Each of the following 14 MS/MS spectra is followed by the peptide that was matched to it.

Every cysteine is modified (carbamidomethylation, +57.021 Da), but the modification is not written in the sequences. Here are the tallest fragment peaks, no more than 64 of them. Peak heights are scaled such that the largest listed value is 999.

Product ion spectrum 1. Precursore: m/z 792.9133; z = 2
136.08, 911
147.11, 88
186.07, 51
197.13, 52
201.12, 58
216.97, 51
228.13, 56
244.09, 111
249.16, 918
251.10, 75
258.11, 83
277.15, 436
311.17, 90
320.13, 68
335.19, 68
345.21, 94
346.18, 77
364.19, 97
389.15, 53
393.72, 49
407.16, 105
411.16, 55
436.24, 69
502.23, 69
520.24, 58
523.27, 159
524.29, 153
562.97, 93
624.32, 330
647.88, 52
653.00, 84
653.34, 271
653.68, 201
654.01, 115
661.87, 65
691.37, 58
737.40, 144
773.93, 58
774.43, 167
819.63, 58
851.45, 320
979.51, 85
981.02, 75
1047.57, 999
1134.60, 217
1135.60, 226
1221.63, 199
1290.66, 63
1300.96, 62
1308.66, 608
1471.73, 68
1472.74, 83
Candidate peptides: {"IYSSSPVNLTSTSTK": 0.99}
Matched peaks: 147.11 [y1], 335.19 [y3], 436.24 [y4], 523.27 [y5], 624.32 [y6], 737.40 [y7], 851.45 [y8], 1047.57 [y10], 524.29 [y10(2+)], 1134.60 [y11], 1221.63 [y12], 1308.66 [y13], 1471.73 [y14], 277.15 [b2], 364.19 [b3], 1290.66 [y13-H2O], 346.18 [b3-H2O], 520.24 [b5-H2O], 249.16 [a2], 197.13 [internal PV], 228.13 [internal NL], 251.10 [internal YS], 311.17 [internal PVN], 136.08 [imm Y], 1135.60 [y11 M+1], 1472.74 [y14 M+1]

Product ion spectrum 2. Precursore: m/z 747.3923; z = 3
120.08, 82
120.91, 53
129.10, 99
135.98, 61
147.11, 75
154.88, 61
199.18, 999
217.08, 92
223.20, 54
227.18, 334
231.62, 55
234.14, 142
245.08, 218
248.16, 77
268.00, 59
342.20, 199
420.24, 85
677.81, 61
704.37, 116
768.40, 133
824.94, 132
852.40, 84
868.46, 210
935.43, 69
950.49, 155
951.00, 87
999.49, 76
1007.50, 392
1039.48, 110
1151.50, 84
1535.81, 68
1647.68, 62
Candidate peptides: {"LLDYSIQTNRGGNFLQSVSK": 0.90}
Matched peaks: 147.11 [y1], 234.14 [y2], 420.24 [y4], 704.37 [y13(2+)], 1535.81 [y14], 768.40 [y14(2+)], 824.94 [y15(2+)], 868.46 [y16(2+)], 1007.50 [y18(2+)], 227.18 [b2], 342.20 [b3], 129.10 [y1-H2O], 199.18 [a2], 120.08 [imm F]

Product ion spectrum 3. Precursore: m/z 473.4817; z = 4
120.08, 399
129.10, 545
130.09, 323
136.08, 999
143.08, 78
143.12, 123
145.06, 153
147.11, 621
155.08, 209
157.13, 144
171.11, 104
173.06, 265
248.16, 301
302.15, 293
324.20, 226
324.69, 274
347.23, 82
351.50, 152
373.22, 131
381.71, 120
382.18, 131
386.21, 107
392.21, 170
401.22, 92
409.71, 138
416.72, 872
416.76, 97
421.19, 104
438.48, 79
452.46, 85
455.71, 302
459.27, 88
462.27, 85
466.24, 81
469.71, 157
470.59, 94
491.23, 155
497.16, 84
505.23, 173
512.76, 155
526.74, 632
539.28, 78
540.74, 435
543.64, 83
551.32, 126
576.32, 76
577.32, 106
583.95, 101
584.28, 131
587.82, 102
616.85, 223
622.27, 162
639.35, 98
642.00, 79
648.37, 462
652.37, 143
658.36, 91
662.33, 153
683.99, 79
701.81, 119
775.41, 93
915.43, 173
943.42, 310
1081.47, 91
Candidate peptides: {"AAFHRECAHYPGFVTK": 0.99}
Matched peaks: 147.11 [y1], 248.16 [y2], 347.23 [y3], 551.32 [y5], 648.37 [y6], 324.69 [y6(2+)], 143.08 [b2], 943.42 [b8], 540.74 [b9(2+)], 622.27 [b10(2+)], 129.10 [y1-H2O], 130.09 [y1-NH3], 466.24 [y8-NH3(2+)], 915.43 [a8], 302.15 [internal PGF], 401.22 [internal PGFV], 120.08 [imm F], 136.08 [imm Y]

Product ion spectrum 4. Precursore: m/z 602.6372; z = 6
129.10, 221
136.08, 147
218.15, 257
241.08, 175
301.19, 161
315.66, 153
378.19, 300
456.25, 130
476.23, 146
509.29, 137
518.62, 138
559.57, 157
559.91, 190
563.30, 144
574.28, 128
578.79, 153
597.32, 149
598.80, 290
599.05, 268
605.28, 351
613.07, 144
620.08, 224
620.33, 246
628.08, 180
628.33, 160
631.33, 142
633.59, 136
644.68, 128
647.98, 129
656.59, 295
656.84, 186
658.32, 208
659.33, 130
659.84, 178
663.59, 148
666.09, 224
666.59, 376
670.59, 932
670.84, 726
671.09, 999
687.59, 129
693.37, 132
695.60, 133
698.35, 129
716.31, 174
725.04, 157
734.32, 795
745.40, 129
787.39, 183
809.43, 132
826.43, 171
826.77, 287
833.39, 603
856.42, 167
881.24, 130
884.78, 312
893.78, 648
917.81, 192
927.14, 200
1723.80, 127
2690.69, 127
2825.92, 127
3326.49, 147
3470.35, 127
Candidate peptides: {"SDERAVPITHTGPVRRKPHDEENGVVEEEEAK": 0.90}
Matched peaks: 218.15 [y2], 476.23 [y4], 605.28 [y5], 734.32 [y6], 833.39 [y7], 658.32 [b6], 378.19 [b7(2+)], 893.78 [b24(3+)], 129.10 [y1-H2O], 716.31 [y6-H2O]

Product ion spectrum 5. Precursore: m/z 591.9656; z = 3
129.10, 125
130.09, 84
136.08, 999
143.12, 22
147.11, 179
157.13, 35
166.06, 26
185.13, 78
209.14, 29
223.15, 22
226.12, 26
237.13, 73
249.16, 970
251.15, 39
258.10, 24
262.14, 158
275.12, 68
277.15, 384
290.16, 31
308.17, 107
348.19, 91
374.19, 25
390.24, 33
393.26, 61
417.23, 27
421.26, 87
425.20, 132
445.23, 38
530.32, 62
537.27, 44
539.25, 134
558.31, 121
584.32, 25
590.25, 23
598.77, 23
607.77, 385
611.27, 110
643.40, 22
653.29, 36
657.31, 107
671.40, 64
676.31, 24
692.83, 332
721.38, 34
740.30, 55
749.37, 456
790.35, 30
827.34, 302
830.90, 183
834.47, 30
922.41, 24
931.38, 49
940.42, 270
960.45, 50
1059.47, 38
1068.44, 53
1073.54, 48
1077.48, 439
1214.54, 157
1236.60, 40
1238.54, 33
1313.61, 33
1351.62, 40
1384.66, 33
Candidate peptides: {"LYIAVHHLSEGEYDK": 0.99}
Matched peaks: 147.11 [y1], 262.14 [y2], 425.20 [y3], 611.27 [y5], 827.34 [y7], 940.42 [y8], 1077.48 [y9], 539.25 [y9(2+)], 1214.54 [y10], 607.77 [y10(2+)], 1313.61 [y11], 657.31 [y11(2+)], 1384.66 [y12], 692.83 [y12(2+)], 749.37 [y13(2+)], 830.90 [y14(2+)], 277.15 [b2], 390.24 [b3], 834.47 [b7], 129.10 [y1-H2O], 130.09 [y1-NH3], 922.41 [y8-H2O], 1059.47 [y9-H2O], 598.77 [y10-H2O(2+)], 249.16 [a2], 157.13 [internal IA-CO], 185.13 [internal IA], 209.14 [internal VH-CO], 223.15 [internal HL-CO], 237.13 [internal VH], 251.15 [internal HL], 275.12 [internal HH], 308.17 [internal AVH], 348.19 [internal YIA], 374.19 [internal VHH], 421.26 [internal IAVH], 445.23 [internal AVHH], 136.08 [imm Y]

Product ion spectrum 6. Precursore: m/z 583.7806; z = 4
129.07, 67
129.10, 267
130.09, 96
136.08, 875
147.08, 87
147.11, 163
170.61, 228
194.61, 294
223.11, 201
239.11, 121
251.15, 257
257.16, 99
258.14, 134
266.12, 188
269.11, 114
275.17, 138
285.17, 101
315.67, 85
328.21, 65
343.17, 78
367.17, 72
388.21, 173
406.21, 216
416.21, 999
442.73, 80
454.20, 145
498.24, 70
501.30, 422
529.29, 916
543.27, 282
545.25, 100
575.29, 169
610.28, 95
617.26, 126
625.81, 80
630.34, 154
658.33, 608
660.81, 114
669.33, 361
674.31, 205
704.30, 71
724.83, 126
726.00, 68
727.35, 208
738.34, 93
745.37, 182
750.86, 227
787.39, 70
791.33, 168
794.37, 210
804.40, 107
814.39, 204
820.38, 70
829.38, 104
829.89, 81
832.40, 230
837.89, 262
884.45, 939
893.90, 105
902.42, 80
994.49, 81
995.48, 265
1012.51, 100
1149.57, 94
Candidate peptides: {"GRAMIESSYSTHQPLMHMQK": 0.99}
Matched peaks: 147.11 [y1], 275.17 [y2], 406.21 [y3], 543.27 [y4], 674.31 [y5], 787.39 [y6], 884.45 [y7], 442.73 [y7(2+)], 1012.51 [y8], 1149.57 [y9], 575.29 [y9(2+)], 625.81 [y10(2+)], 669.33 [y11(2+)], 750.86 [y12(2+)], 794.37 [y13(2+)], 837.89 [y14(2+)], 902.42 [y15(2+)], 285.17 [b3], 416.21 [b4], 529.29 [b5], 658.33 [b6], 745.37 [b7], 832.40 [b8], 724.83 [b13(2+)], 129.10 [y1-H2O], 130.09 [y1-NH3], 257.16 [y2-H2O], 258.14 [y2-NH3], 829.38 [y14-NH3(2+)], 893.90 [y15-NH3(2+)], 727.35 [b7-H2O], 814.39 [b8-H2O], 388.21 [a4], 501.30 [a5], 630.34 [a6], 804.40 [a8], 239.11 [internal TH], 266.12 [internal HQ], 269.11 [internal MH], 367.17 [internal THQ], 454.20 [internal STHQ], 610.28 [internal PLMHM], 738.34 [internal PLMHMQ], 136.08 [imm Y]

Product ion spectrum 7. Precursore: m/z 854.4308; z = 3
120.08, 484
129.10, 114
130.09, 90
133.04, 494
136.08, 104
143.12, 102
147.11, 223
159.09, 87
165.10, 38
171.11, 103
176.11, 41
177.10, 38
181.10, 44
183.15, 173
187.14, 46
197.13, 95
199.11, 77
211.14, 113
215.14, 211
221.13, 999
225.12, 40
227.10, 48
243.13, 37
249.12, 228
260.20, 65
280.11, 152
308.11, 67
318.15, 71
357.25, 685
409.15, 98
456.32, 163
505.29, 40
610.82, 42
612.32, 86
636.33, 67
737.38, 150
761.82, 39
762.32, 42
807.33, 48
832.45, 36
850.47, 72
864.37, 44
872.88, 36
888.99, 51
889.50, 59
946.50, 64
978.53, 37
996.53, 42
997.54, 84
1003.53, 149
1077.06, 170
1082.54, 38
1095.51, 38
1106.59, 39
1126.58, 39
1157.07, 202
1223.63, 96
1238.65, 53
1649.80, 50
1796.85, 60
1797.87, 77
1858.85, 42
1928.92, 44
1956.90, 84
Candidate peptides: {"TFCFNDLERFNSSCTLIVPIK": 0.90}
Matched peaks: 147.11 [y1], 260.20 [y2], 357.25 [y3], 456.32 [y4], 832.45 [y14(2+)], 888.99 [y15(2+)], 946.50 [y16(2+)], 1003.53 [y17(2+)], 1077.06 [y18(2+)], 1157.07 [y19(2+)], 249.12 [b2], 409.15 [b3], 129.10 [y1-H2O], 130.09 [y1-NH3], 221.13 [a2], 183.15 [internal PI-CO], 187.14 [internal TL-CO], 197.13 [internal VP], 211.14 [internal PI], 215.14 [internal TL], 225.12 [internal LE-H2O], 243.13 [internal LE], 280.11 [internal FC-CO], 308.11 [internal FC], 120.08 [imm F], 133.04 [imm C(cam)]

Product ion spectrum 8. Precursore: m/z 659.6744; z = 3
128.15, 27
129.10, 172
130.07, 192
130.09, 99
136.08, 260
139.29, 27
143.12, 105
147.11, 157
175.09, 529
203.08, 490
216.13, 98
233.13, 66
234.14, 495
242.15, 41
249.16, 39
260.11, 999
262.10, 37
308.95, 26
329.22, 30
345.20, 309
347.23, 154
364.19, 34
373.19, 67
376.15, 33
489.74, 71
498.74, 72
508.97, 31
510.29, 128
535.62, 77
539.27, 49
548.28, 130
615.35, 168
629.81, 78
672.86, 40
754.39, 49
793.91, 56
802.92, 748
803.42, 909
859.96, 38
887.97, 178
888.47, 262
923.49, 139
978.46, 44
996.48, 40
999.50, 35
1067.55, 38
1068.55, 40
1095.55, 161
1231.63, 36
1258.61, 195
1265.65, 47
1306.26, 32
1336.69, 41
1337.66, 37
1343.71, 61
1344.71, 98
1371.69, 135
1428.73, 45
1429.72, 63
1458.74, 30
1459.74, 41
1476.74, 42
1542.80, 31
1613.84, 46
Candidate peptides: {"MAGLPYDSRLYTVYLSK": 0.99}
Matched peaks: 147.11 [y1], 234.14 [y2], 347.23 [y3], 510.29 [y4], 615.35 [y10(2+)], 1344.71 [y11], 672.86 [y11(2+)], 754.39 [y12(2+)], 802.92 [y13(2+)], 887.97 [y15(2+)], 923.49 [y16(2+)], 203.08 [b2], 260.11 [b3], 373.19 [b4], 129.10 [y1-H2O], 130.09 [y1-NH3], 216.13 [y2-H2O], 329.22 [y3-H2O], 793.91 [y13-H2O(2+)], 175.09 [a2], 345.20 [a4], 242.15 [internal AGL], 364.19 [internal YTV], 376.15 [internal PYD], 136.08 [imm Y], 803.42 [y13(2+) M+1], 888.47 [y15(2+) M+1]

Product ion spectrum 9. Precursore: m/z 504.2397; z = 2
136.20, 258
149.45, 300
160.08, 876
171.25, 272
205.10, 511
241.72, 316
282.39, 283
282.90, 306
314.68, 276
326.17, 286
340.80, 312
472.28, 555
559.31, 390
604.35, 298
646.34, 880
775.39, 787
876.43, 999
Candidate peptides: {"MTESSPEVK": 0.99}
Matched peaks: 472.28 [y4], 559.31 [y5], 646.34 [y6], 775.39 [y7], 876.43 [y8], 205.10 [a2], 326.17 [internal PEV]

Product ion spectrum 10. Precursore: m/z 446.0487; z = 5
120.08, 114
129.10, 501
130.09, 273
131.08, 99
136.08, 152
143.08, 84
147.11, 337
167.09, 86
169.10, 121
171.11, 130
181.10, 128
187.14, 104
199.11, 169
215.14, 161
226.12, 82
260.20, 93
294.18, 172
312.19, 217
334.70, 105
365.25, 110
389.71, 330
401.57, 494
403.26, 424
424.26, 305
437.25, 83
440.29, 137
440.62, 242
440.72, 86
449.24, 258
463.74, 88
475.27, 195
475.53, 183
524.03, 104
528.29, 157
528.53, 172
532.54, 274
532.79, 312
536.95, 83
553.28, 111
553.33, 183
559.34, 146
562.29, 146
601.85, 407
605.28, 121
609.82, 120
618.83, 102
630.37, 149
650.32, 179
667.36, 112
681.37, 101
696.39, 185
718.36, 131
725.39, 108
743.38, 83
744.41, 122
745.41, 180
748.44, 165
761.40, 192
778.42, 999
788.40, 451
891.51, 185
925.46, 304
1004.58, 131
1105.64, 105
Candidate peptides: {"VNDVRFVGHPTLLPYRTNK": 0.90}
Matched peaks: 147.11 [y1], 131.08 [y2(2+)], 681.37 [y5], 778.42 [y6], 389.71 [y6(2+)], 891.51 [y7], 1004.58 [y8], 1105.64 [y9], 553.33 [y9(2+)], 601.85 [y10(2+)], 401.57 [y10(3+)], 129.10 [y1-H2O], 130.09 [y1-NH3], 761.40 [y6-NH3], 437.25 [y7-H2O(2+)], 294.18 [internal PTL-H2O], 312.19 [internal PTL], 120.08 [imm F], 136.08 [imm Y]

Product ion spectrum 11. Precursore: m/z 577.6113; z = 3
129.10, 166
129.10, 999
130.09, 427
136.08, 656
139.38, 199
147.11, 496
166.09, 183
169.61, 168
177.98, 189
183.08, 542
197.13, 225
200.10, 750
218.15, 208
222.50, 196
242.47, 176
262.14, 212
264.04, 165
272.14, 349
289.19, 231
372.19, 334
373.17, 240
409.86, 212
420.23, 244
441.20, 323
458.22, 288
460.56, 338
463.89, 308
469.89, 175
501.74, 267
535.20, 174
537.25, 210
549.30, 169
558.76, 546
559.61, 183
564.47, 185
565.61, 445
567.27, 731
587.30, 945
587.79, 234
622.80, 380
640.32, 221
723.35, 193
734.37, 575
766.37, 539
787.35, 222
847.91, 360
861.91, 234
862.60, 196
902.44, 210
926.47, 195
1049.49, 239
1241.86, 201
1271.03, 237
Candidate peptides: {"AQALRDTSTM(+15.99)GYMAAK": 0.90}
Matched peaks: 147.11 [y1], 218.15 [y2], 289.19 [y3], 420.23 [y4], 640.32 [y6], 787.35 [y7], 766.37 [y14(2+)], 200.10 [b2], 129.10 [y1-H2O], 130.09 [y1-NH3], 723.35 [y7-CH4SO], 734.37 [y14-CH4SO(2+)], 183.08 [b2-NH3], 926.47 [b9-H2O], 537.25 [b10-H2O(2+)], 136.08 [imm Y]

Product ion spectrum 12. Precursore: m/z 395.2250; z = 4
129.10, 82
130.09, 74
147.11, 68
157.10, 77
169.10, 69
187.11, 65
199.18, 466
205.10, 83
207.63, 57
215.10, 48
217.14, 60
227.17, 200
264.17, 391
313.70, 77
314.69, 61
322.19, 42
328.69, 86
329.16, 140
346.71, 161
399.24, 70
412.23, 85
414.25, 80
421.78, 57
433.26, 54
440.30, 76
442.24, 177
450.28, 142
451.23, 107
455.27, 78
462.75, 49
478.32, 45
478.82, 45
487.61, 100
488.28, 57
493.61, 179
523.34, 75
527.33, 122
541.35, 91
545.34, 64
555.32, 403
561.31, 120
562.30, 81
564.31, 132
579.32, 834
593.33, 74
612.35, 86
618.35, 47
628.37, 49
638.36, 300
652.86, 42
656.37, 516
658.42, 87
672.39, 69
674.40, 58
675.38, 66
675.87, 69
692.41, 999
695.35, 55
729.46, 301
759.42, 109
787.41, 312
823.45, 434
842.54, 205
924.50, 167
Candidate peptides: {"VDGRLLTMIERFK": 0.99}
Matched peaks: 147.11 [y1], 450.28 [y3], 579.32 [y4], 692.41 [y5], 346.71 [y5(2+)], 823.45 [y6], 412.23 [y6(2+)], 924.50 [y7], 462.75 [y7(2+)], 455.27 [y11(3+)], 493.61 [y12(3+)], 215.10 [b2], 129.10 [y1-H2O], 130.09 [y1-NH3], 433.26 [y3-NH3], 561.31 [y4-H2O], 562.30 [y4-NH3], 674.40 [y5-H2O], 675.38 [y5-NH3], 187.11 [a2], 329.16 [internal DGR], 399.24 [internal IER], 440.30 [internal GRLL], 442.24 [internal DGRL]

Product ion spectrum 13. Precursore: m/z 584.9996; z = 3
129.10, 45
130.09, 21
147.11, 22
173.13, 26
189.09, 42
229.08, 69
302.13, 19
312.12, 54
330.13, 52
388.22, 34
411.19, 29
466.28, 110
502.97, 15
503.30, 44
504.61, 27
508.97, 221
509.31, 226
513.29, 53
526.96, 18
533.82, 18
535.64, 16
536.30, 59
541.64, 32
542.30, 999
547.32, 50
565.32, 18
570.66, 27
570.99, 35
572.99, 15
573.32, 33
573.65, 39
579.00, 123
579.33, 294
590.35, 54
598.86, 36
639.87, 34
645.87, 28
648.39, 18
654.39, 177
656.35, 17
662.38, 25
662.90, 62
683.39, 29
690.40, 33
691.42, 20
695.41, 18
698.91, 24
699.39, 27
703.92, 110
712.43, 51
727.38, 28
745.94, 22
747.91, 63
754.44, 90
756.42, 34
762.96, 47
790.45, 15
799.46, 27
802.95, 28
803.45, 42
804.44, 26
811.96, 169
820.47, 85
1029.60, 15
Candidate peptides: {"(+42.01)-ADTVQILRRNRPGSK": 0.90}
Matched peaks: 147.11 [y1], 388.22 [y4], 662.90 [y11(2+)], 712.43 [y12(2+)], 762.96 [y13(2+)], 508.97 [y13(3+)], 820.47 [y14(2+)], 547.32 [y14(3+)], 229.08 [b2], 330.13 [b3], 683.39 [b11(2+)], 129.10 [y1-H2O], 130.09 [y1-NH3], 533.82 [y9-NH3(2+)], 654.39 [y11-NH3(2+)], 703.92 [y12-NH3(2+)], 754.44 [y13-NH3(2+)], 811.96 [y14-NH3(2+)], 312.12 [b3-H2O], 411.19 [b4-H2O], 302.13 [a3], 579.00 [parent-H2O(3+)], 579.33 [parent-NH3(3+)], 509.31 [y13(3+) M+1]

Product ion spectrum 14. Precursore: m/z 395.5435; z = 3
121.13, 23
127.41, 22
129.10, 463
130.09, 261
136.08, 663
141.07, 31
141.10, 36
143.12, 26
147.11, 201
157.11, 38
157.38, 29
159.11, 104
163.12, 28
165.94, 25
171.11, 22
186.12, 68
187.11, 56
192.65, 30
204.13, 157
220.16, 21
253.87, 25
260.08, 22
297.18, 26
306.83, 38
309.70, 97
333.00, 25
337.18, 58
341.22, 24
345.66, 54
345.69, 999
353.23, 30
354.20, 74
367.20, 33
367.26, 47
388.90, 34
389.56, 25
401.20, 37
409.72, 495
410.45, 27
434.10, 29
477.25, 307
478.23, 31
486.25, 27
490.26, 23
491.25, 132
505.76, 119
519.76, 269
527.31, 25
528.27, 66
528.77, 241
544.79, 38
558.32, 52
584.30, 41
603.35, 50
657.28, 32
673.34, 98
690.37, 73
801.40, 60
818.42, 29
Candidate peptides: {"RRVYDQYGK": 0.99}
Matched peaks: 147.11 [y1], 204.13 [y2], 367.20 [y3], 157.11 [b2(2+)], 690.37 [b5], 345.69 [b5(2+)], 818.42 [b6], 409.72 [b6(2+)], 491.25 [b7(2+)], 519.76 [b8(2+)], 129.10 [y1-H2O], 130.09 [y1-NH3], 186.12 [y2-H2O], 187.11 [y2-NH3], 478.23 [y4-NH3], 505.76 [y8-H2O(2+)], 558.32 [b4-NH3], 673.34 [b5-NH3], 337.18 [b5-NH3(2+)], 801.40 [b6-NH3], 401.20 [b6-NH3(2+)], 136.08 [imm Y]

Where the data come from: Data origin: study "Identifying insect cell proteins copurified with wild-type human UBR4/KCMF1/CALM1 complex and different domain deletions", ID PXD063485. Biological source: Trichoplusia ni. Experimental condition: strain: High Five cells; material: purified recombinant human UBR4/KCMF1/CALM1 complex with copurified insect proteins; extract: HisTrap affinity and size-exclusion purification. Digestion protease: trypsin. Instrument used: Orbitrap Exploris 480. Fragmentation used: HCD.